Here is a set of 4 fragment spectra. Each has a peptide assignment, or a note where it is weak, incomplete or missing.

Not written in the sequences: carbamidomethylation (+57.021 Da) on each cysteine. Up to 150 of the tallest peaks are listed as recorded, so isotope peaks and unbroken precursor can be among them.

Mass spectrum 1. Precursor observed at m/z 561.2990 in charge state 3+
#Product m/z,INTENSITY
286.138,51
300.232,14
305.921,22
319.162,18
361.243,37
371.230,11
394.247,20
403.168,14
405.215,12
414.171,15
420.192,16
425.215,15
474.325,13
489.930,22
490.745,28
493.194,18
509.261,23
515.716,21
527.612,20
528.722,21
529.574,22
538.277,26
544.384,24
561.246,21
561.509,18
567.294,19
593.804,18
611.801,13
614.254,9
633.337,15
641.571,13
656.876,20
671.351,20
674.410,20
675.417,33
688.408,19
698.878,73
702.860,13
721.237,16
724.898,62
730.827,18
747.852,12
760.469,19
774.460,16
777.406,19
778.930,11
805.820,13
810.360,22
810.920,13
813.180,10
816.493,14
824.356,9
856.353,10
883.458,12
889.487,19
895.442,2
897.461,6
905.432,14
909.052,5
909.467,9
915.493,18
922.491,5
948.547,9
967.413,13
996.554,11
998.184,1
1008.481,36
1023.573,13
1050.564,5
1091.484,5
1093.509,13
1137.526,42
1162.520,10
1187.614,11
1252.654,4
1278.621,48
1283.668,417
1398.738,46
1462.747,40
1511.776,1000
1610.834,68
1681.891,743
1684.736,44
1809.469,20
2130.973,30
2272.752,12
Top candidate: AVDIPHM[+15.9949]DIEALK[+86.0368]K
Match confidence: fair, 80%
Runners-up: AVDIPHM[+15.9949]DIEALKK[+86.0368] [speculative, 5%]
The peaks do not settle the modification site.
Assigned peaks (best match): 286.14 [b3] | 361.24 [y2] | 394.25 [y6++] | 474.33 [y3] | 593.80 [y9++] | 633.34 [b6] | 674.41 [y5] | 698.88 [y11++] | 1008.48 [b9] | 1137.53 [b10] | 1283.67 [y10] | 1511.78 [y12] | 1610.83 [y13] | 1681.89 [p]

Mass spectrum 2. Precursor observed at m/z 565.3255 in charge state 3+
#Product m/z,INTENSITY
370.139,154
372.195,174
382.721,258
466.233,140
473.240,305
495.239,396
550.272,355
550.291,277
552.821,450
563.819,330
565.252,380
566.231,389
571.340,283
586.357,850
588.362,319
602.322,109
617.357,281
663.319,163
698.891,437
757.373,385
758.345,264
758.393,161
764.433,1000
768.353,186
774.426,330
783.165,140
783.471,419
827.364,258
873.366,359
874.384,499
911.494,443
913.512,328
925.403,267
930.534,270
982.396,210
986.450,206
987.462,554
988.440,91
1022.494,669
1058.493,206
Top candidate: RVELAK[+86.0368]FFQTQIK
Match confidence: speculative, 35%
Runners-up: none
Assigned peaks: 382.72 [y6++] | 617.36 [y5] | 764.43 [y6] | 774.43 [b12++] | 783.47 [b6] | 911.49 [y7] | 913.51 [b7-NH3] | 930.53 [b7]

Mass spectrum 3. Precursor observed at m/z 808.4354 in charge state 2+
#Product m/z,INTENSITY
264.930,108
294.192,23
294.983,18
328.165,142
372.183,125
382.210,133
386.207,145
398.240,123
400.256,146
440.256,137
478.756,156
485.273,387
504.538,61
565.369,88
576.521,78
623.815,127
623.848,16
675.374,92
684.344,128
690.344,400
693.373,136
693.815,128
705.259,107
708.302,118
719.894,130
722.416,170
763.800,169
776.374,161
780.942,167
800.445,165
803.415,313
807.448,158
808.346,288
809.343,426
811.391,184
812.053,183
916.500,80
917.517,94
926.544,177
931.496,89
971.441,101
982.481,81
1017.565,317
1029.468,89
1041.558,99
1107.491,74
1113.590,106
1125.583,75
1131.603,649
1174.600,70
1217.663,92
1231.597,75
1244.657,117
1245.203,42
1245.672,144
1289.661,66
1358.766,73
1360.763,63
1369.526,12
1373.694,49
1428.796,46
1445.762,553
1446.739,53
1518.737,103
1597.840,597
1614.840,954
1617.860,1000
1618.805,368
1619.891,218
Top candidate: AVSNINTLLDK[+86.0368]ADR
Match confidence: good, 90%
Runners-up: none
Assigned peaks: 372.18 [b4] | 485.27 [b5] | 690.34 [y5] | 803.42 [y6] | 916.50 [y7] | 926.54 [b9] | 1017.57 [y8] | 1041.56 [b10] | 1113.59 [y9-H2O] | 1131.60 [y9] | 1445.76 [y12]

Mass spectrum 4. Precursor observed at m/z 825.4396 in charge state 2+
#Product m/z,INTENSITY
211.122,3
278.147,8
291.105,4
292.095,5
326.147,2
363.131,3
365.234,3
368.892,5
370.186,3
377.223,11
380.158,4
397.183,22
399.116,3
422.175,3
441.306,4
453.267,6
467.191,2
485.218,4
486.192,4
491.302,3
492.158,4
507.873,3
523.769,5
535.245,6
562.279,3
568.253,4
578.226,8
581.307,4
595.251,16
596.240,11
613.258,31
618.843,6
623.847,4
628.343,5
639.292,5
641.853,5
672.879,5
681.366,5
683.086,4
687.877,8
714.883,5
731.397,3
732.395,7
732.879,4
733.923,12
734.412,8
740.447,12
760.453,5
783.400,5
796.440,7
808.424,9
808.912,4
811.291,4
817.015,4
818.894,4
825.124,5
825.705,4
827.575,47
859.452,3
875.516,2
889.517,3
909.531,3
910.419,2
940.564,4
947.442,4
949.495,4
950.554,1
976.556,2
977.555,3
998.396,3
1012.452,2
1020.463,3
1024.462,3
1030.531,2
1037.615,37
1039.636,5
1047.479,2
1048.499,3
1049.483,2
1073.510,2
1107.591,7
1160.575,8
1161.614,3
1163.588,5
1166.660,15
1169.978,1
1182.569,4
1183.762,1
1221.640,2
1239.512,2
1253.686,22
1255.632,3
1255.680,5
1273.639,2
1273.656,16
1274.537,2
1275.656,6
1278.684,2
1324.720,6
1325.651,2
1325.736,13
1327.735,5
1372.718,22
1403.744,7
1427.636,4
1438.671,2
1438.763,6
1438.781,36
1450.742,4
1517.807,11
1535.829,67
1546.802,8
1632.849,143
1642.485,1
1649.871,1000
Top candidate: NPNASEPK[+72.0211]HLLVMK
Match confidence: fair, 70%
Runners-up: none
Assigned peaks: 326.15 [b3] | 377.22 [y3] | 380.16 [b4-NH3] | 397.18 [b4] | 467.19 [b5-NH3] | 595.25 [b6-H2O] | 596.24 [b6-NH3] | 613.26 [b6] | 618.84 [y10-NH3++] | 740.45 [y6] | 910.42 [b8] | 940.56 [y7] | 1037.62 [y8] | 1047.48 [b9] | 1160.58 [b10] | 1166.66 [y9] | 1253.69 [y10] | 1255.63 [b11-H2O] | 1273.66 [b11] | 1324.72 [y11] | 1372.72 [b12] | 1438.78 [y12] | 1517.81 [y13-H2O] | 1535.83 [y13] | 1649.87 [p]

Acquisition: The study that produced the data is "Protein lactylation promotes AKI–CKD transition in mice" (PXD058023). The sample was obtained from Mus musculus. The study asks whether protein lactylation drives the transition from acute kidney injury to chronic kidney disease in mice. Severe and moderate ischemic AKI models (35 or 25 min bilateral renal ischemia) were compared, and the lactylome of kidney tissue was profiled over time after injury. Proteolysis was carried out with trypsin. Acquired on timsTOF Pro. Peaks come from MaxQuant's processed lists, in which most multiply charged fragments are given as 1+.